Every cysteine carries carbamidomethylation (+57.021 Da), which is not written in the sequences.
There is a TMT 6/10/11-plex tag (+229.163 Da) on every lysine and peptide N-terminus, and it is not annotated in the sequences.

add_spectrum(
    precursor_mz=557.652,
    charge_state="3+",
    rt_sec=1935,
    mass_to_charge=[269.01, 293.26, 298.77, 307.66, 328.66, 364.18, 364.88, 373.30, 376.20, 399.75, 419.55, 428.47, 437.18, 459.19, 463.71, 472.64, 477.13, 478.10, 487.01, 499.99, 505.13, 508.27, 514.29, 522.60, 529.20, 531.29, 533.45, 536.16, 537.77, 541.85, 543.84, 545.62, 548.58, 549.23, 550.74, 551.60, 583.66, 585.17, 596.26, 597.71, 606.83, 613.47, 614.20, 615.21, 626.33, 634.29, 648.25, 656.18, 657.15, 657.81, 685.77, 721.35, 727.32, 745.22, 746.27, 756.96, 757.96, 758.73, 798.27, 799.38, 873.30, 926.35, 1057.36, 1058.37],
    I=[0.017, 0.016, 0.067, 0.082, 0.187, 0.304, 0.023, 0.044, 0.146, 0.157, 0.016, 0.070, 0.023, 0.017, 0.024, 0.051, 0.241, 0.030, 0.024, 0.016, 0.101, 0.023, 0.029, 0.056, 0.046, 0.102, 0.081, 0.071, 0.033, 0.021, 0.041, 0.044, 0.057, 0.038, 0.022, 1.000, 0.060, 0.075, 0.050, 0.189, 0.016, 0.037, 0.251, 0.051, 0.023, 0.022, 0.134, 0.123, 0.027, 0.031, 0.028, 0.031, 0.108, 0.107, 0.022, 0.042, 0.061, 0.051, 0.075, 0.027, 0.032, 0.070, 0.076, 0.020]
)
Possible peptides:
* AAAAAAAAQMHTK - 0.99
Modified residues: only the fixed ones | Elemental formula: C66[13C]8H125N19[15N]2O20S | Bonds covered: 10 of 12 | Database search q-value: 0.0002 | Protein: Microtubule cross-linking factor 3 (Mtcl3, Q6NZL0) | Species: Mus musculus | Residues whose order the peaks leave open: none
Fragment ions: y3(2+) = 307.66, b6(2+) = 328.66, b7(2+) = 364.18, y1 = 376.20, b8(2+) = 399.75, y6(2+) = 472.64, y2 = 477.13, y2 M+1 = 478.10, y7(2+) = 508.27, b4 = 514.29, b10(2+) = 529.20, precursor-18(3+) = 551.60, b5 = 585.17, y3-18 = 596.26, b11(2+) = 597.71, y3 = 614.20, y3 M+1 = 615.21, b12(2+) = 648.25, b6 = 656.18, b6 M+1 = 657.15, y12(2+) = 685.77, b7 = 727.32, y4 = 745.22, y4 M+1 = 746.27, b8 = 798.27, b8 M+1 = 799.38, y5 = 873.30, b9 = 926.35, b10 = 1057.36, b10 M+1 = 1058.37

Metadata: organism=Mus musculus. Digested with trypsin. The data were collected using CID fragmentation. Fragment tolerance: 0.5 m/z.